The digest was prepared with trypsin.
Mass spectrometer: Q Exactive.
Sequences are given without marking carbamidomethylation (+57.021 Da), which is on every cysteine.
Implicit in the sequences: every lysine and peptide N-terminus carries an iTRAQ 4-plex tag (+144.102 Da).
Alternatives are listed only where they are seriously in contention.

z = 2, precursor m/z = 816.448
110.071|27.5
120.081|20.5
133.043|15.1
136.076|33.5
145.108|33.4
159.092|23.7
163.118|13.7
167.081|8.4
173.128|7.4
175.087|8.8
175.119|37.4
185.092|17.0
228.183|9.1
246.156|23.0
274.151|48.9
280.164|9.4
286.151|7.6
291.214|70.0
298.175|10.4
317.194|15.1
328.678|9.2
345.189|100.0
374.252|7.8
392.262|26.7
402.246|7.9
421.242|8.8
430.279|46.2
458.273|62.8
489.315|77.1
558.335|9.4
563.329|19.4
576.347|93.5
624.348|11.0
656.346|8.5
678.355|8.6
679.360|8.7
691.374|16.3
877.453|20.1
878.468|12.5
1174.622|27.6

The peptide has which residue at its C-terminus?
The residue is lysine (K).

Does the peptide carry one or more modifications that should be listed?
No.

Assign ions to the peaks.
291.214 y1, 392.262 y2, 489.315 y3, 576.347 y4, 691.374 y5, 877.453 y6, 1174.622 y9, 274.151 b1, 345.189 b2, 458.273 b3, 374.252 y2-18, 558.335 y4-18, 624.348 b5-18, 246.156 a1, 317.194 a2, 430.279 a3, 167.081 PS-18 internal, 185.092 PS internal, 280.164 LPS-18 internal, 298.175 LPS internal, 159.092 imm. W, 145.108 tag ion

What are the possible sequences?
{"EALPSIWDSPTK": "99%"}

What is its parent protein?
Dolichyl-phosphate beta-glucosyltransferase (Alg5, Q9DB25), residues 54 to 65.